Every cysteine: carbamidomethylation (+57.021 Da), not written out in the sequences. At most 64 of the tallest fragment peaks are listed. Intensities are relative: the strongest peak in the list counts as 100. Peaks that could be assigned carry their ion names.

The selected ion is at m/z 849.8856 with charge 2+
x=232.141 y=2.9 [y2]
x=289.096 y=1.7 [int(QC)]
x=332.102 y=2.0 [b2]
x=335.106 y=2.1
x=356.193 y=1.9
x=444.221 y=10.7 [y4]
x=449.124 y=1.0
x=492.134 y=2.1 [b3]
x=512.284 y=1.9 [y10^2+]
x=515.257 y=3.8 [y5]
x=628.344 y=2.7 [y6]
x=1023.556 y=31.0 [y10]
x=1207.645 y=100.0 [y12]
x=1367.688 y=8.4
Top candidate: (carb)-CQCPSPGLQLAPDGR [strong, 85%]
Molecular formula: C68H111N23O24S2 | Calculated mass: 1697.7614 Da | Precursor error: -2.8 ppm | Intensity explained: 92% | Cleavages seen: 7 of 14 | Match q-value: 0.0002 | Protein: Nephronectin (NPNT, Q6UXI9) | Location: 151-165 | Organism: Homo sapiens | Precursor neutral mass: 1697.757 Da | Stretches of unproven order: C1-Q2, P4-S5, P6-Q9, P12-D13, G14-R15

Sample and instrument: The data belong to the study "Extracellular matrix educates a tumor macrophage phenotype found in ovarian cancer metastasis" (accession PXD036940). Sampled organism(s): Homo sapiens. Sample details: clinical group: ovarian cancer metastasis; extract: ECM enrichment, urea solubilization, trypsin digest. The digest was prepared with trypsin. Spectra from Q Exactive.